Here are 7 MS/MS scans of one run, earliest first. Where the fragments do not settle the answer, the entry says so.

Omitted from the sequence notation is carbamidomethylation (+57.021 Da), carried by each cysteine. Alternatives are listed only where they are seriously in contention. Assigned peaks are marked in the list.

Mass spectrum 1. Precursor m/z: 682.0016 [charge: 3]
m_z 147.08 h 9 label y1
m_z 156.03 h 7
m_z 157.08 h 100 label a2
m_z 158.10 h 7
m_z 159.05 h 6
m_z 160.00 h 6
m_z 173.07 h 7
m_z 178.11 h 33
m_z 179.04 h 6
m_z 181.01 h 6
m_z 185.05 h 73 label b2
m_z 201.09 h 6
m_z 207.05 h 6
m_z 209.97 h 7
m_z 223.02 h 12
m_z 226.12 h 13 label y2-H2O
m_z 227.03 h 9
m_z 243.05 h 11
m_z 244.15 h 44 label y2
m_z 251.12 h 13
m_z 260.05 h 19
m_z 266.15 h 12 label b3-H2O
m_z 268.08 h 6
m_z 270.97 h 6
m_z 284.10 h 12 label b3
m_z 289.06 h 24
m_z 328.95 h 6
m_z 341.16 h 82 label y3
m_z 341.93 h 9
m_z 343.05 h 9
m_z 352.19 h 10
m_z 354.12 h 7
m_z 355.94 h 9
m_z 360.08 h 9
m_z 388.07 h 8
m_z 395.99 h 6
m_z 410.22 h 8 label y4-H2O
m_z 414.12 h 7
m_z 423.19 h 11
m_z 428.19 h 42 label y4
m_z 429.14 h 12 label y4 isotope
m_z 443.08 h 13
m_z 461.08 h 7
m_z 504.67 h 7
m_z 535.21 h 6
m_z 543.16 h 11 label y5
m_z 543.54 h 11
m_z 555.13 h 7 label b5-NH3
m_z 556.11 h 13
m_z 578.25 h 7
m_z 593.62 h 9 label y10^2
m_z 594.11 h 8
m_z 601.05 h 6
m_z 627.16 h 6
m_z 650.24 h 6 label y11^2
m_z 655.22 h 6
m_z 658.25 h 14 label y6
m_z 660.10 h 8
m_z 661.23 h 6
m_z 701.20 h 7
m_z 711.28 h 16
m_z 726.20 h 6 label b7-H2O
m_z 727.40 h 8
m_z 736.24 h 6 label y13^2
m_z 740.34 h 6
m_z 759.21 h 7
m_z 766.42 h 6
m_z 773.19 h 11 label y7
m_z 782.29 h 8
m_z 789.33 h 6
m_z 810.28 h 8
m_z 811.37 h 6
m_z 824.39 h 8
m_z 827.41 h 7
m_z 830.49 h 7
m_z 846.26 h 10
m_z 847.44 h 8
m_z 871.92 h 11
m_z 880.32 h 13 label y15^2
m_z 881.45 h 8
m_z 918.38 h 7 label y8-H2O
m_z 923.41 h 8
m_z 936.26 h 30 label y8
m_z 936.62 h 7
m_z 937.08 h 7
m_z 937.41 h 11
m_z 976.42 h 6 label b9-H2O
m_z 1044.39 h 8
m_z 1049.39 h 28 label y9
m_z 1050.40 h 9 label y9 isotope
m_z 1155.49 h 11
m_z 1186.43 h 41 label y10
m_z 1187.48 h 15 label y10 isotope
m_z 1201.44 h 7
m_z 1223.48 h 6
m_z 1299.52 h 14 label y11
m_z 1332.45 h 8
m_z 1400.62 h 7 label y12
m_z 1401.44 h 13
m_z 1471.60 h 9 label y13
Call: ALVCQATLHIYDDDSPPK at M+1
Reliability: 0.99
Competing matches: nothing close
Mods: only the fixed ones; Chemical formula: C89H139N23O30S; Residues the ladder does not order: A1-L2, C4-Q5

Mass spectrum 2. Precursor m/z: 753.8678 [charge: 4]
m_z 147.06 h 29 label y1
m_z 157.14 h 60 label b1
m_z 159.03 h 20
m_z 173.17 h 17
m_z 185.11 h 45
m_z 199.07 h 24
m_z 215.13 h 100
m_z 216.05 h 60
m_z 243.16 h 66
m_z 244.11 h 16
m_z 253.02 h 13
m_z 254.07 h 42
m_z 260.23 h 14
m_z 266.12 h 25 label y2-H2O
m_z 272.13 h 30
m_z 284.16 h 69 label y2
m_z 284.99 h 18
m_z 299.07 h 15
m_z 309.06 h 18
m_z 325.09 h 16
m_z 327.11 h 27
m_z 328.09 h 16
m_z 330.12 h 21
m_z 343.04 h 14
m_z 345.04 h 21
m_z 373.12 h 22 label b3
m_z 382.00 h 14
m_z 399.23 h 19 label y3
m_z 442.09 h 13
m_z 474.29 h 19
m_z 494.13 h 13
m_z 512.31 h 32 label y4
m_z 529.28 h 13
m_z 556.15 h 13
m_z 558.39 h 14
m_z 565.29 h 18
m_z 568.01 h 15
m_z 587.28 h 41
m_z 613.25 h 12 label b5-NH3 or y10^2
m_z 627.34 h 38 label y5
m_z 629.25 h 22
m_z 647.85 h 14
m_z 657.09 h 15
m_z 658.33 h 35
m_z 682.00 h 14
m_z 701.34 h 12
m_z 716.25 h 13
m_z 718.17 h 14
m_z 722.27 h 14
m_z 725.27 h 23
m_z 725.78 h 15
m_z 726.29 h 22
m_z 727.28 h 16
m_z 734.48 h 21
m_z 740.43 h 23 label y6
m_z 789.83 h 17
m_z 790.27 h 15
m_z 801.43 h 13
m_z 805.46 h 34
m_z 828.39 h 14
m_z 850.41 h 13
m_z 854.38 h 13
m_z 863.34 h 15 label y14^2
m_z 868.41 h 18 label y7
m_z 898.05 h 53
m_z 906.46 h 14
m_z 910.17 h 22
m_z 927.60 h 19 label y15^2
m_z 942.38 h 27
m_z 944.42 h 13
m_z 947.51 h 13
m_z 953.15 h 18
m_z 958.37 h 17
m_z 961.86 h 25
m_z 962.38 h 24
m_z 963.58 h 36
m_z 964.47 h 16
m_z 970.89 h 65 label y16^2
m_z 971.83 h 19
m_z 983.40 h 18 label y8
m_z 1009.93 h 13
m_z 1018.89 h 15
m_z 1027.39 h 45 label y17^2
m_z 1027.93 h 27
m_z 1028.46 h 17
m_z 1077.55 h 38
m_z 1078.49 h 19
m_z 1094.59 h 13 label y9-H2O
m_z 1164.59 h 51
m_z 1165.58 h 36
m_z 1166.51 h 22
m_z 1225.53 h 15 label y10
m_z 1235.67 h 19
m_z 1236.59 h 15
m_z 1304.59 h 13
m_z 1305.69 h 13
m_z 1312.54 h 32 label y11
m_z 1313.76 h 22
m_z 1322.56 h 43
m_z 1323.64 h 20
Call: [Carbamyl]-IESQENSKLSQEFHSLEDKLDLDHK
Reliability: 0.30
Competing matches: nothing close

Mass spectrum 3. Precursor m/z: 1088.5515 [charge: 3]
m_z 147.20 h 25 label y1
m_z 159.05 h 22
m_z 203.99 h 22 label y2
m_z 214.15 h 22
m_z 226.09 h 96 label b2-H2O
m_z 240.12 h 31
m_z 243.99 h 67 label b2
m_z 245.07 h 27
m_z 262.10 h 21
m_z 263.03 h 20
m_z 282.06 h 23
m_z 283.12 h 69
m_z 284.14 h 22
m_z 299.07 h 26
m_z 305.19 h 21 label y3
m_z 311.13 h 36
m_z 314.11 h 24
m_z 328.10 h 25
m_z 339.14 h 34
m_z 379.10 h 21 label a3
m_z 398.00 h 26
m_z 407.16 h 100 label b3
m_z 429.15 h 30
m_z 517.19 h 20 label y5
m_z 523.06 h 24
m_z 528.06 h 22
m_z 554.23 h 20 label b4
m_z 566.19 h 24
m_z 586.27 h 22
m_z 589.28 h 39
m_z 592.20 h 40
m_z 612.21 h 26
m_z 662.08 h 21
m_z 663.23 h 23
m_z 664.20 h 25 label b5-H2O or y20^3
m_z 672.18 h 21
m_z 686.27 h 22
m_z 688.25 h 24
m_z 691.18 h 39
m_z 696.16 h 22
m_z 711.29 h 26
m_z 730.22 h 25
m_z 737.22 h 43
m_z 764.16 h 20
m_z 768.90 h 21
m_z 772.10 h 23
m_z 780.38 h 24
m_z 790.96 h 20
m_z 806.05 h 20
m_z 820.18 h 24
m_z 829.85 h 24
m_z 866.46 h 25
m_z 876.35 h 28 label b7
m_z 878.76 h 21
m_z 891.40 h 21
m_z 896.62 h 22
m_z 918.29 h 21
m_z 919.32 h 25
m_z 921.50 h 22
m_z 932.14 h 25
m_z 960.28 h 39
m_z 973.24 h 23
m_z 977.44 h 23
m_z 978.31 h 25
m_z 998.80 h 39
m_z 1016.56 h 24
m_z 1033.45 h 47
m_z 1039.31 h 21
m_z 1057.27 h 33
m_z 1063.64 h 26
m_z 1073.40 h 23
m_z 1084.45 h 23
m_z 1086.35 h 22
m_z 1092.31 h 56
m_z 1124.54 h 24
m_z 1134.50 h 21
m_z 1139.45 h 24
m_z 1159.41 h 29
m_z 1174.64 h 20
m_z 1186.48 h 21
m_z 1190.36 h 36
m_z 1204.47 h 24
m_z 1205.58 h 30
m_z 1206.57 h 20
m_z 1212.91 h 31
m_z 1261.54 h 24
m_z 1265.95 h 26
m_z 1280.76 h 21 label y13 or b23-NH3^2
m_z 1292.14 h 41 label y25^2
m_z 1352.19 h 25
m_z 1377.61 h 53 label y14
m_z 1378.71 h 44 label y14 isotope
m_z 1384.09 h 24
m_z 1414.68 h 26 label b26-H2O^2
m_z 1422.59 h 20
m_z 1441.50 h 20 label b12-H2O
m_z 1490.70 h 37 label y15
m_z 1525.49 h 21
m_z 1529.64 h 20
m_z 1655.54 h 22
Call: [Carbamyl]-SIYFQPPSFYVSAQDLPHVENGGVAVLTGK
Reliability: 0.40
Competing matches: nothing close

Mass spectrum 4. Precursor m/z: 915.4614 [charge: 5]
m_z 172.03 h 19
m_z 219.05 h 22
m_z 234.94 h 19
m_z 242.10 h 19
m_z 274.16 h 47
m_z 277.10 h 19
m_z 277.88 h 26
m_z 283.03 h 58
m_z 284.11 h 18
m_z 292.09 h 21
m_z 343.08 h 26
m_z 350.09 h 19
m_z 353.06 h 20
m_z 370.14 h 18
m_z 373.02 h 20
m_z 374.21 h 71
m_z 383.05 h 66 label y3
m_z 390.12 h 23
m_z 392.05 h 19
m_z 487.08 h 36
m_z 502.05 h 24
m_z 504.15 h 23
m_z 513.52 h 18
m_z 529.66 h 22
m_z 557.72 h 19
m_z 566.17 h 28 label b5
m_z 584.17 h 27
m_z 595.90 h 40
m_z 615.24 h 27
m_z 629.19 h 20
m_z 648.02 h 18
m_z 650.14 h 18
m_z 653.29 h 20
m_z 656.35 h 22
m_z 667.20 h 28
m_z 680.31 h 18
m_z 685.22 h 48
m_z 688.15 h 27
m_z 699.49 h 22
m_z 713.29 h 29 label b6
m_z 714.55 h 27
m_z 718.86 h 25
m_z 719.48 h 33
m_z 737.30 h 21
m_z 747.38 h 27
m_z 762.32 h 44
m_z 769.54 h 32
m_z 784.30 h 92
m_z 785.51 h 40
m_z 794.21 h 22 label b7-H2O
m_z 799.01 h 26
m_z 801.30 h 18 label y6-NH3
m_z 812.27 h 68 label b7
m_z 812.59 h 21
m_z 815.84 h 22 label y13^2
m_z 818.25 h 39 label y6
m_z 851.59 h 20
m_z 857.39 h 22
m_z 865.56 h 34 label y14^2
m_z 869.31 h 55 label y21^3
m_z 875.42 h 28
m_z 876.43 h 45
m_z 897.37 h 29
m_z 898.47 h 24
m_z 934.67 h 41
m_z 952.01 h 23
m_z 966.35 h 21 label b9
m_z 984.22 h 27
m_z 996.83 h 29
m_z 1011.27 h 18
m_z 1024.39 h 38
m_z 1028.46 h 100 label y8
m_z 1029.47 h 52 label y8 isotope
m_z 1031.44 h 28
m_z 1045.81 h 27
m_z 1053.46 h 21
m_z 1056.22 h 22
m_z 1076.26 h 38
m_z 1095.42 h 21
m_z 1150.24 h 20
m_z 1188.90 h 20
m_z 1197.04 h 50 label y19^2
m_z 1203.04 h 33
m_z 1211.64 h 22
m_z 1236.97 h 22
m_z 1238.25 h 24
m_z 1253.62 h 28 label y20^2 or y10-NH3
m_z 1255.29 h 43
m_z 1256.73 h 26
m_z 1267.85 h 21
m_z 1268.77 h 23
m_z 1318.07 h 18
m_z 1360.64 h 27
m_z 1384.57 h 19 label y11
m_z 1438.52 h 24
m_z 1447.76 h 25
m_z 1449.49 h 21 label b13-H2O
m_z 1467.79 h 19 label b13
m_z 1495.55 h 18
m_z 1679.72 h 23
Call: [Formyl]-LHTDAFVPGQPFELQFLVLENEYQVFVNNKPICQFAHR
Reliability: 0.30
Competing matches: nothing close

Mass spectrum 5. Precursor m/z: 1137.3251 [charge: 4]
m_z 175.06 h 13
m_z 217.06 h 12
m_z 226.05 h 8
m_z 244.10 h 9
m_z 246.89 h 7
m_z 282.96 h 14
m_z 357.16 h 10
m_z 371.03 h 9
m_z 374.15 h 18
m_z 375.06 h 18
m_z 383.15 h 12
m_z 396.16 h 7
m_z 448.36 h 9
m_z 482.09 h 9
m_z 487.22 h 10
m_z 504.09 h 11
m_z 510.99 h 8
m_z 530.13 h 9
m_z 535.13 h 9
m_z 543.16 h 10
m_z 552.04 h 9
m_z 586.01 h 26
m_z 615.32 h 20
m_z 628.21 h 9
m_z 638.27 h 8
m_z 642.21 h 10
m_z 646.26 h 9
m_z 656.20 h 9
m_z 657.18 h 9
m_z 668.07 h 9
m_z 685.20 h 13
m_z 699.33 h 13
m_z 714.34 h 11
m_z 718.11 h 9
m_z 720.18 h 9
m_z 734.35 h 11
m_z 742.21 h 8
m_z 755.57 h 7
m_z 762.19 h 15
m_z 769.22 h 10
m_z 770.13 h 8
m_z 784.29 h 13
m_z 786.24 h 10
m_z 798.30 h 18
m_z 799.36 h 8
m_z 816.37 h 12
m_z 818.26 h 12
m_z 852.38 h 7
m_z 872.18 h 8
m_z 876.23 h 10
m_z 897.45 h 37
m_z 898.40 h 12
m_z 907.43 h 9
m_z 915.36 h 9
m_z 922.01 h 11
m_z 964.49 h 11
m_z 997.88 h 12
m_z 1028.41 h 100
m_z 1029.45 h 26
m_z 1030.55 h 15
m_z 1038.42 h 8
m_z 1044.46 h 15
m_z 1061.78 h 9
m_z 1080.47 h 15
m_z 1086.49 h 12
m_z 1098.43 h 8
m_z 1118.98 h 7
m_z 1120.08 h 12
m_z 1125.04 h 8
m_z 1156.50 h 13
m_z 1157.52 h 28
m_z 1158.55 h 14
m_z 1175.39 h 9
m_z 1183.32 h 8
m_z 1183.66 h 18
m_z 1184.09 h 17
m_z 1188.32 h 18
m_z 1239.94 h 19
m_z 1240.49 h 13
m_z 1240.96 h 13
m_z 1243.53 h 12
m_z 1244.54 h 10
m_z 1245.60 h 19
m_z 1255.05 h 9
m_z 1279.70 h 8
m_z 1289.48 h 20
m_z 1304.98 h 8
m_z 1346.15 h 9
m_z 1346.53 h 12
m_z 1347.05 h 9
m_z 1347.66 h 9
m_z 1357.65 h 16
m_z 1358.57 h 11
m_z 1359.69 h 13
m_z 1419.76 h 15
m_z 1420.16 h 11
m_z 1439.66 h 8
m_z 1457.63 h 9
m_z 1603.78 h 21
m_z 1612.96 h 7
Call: not identified

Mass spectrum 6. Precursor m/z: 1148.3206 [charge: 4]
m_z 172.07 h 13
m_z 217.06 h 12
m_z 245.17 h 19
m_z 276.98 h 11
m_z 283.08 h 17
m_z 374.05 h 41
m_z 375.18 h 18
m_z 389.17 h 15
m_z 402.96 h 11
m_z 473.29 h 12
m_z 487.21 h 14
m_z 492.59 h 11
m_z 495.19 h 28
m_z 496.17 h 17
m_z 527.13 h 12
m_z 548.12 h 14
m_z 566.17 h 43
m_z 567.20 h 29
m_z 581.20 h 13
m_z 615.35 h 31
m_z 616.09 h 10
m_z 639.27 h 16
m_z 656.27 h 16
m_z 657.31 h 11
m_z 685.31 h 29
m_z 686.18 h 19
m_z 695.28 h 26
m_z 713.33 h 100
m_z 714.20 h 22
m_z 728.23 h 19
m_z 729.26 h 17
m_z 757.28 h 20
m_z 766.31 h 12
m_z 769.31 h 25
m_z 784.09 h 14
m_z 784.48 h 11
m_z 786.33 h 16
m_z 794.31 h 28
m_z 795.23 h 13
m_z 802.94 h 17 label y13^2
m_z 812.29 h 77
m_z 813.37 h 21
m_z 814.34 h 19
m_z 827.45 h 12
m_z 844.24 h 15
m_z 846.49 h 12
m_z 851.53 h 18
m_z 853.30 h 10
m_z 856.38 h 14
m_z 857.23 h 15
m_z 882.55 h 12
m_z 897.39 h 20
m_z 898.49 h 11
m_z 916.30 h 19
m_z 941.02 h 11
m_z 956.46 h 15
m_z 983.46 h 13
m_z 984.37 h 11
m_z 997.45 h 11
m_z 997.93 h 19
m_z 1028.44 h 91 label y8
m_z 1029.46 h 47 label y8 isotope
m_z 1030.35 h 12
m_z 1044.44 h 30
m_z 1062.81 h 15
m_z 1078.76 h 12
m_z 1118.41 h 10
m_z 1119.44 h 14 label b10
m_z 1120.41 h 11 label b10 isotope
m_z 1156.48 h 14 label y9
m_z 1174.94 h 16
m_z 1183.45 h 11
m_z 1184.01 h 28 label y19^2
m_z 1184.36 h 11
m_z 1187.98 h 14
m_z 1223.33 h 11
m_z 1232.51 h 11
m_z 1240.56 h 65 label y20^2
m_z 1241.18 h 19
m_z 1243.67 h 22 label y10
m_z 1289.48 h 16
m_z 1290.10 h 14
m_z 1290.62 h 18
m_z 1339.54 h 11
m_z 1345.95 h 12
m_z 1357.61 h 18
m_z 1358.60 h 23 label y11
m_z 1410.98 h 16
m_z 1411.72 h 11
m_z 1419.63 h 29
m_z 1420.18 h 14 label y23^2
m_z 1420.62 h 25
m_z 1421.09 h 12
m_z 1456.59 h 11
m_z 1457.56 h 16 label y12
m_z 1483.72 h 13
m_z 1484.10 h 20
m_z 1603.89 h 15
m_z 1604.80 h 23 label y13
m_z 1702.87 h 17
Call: VRTDAFM[Oxidation]PGQSFELRFLVLENEYQVFVN[Deamidated]SKPICQFAHR
Reliability: 0.25
Competing matches: VRTDAFM[Oxidation]PGQSFELRFLVLENEYQ[Deamidated]VFVNSKPICQFAHR [0.15]; VRTDAFM[Oxidation]PGQSFELRFLVLEN[Deamidated]EYQVFVNSKPICQFAHR [0.10]; VRTDAFM[Oxidation]PGQ[Deamidated]SFELRFLVLENEYQVFVNSKPICQFAHR [0.10]

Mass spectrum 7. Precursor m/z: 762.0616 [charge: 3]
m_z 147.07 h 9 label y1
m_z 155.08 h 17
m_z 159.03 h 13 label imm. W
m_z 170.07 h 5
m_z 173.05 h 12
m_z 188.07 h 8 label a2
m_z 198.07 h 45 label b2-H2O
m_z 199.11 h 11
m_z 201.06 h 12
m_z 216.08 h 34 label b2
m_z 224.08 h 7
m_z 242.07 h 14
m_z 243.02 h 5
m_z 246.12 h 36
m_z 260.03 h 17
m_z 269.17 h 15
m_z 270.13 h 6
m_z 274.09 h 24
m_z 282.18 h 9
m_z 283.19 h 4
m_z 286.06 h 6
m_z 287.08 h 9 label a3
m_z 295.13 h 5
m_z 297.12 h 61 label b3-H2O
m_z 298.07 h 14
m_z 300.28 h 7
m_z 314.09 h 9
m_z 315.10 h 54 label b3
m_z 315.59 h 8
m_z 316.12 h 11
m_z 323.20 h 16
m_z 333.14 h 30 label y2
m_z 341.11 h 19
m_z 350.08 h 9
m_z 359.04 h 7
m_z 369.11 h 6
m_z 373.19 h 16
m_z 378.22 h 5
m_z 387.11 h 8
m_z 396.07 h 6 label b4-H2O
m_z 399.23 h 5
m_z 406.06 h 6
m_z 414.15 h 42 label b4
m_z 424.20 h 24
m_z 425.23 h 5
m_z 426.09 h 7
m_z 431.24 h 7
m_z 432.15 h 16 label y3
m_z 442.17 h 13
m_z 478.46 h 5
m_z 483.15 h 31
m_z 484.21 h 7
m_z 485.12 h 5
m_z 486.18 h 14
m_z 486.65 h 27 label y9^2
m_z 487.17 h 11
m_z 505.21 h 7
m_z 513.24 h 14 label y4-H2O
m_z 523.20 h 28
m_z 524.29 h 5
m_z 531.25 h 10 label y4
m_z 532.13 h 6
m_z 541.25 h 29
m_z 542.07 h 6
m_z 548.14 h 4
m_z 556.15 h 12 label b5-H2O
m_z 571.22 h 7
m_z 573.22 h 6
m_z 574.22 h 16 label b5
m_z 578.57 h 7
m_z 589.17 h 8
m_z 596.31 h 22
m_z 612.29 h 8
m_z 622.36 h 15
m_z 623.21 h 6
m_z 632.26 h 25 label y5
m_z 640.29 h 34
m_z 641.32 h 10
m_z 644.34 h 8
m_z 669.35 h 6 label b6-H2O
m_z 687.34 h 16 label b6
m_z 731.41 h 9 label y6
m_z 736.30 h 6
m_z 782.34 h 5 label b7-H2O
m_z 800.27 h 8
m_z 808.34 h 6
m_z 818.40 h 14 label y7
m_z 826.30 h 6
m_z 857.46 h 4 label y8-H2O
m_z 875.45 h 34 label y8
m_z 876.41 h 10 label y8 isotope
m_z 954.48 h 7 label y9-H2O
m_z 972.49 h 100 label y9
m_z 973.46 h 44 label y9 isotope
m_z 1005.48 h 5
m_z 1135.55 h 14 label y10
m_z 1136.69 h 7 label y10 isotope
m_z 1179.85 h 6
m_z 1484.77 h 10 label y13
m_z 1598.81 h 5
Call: [Carbamyl]-ATVVCLISDFYPGSVTVVWK
Reliability: 0.90
Competing matches: nothing close
Mods: carbamylation on the N-terminus; Chemical formula: C106H162N24O30S; Residues the ladder does not order: A1-T2, S8-F10

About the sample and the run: The protease used was trypsin. Fragmentation method: HCD. Fragment m/z values are accurate only to about 0.5.